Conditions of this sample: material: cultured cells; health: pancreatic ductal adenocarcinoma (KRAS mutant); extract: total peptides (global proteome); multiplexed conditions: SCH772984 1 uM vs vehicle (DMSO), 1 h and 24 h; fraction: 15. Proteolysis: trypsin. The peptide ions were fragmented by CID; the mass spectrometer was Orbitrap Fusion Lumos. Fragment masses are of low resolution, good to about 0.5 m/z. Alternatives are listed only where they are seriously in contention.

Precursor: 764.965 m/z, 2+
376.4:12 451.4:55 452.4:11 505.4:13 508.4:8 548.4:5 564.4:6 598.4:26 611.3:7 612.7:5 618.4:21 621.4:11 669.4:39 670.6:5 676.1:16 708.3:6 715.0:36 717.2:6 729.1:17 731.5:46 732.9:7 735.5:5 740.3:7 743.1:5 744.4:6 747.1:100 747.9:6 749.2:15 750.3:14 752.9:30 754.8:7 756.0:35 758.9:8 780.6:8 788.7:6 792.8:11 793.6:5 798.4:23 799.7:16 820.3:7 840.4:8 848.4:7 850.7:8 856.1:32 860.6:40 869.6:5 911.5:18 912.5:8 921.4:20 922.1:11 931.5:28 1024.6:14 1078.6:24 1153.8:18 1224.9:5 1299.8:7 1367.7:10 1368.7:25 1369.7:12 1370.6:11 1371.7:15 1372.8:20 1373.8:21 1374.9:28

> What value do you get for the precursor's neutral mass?
1527.915 Da, i.e. (m/z − 1.00728) × 2.

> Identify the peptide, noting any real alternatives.
[TMTpro]-AELLEAFK[TMTpro]
Estimated confidence: 99%

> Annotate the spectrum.
451.4 (y1+), 452.4 (y1+ isotope), 505.4 (b2+), 598.4 (y2+), 618.4 (b3+), 669.4 (y3+), 670.6 (y3+ isotope), 731.5 (b4+), 756.0 (precursor-H2O++), 780.6 (y4-H2O+), 798.4 (y4+), 860.6 (b5+), 911.5 (y5+), 912.5 (y5+ isotope), 931.5 (b6+), 1024.6 (y6+), 1078.6 (b7+)

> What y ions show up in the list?
y1, y2, y3, y4, y5 and y6.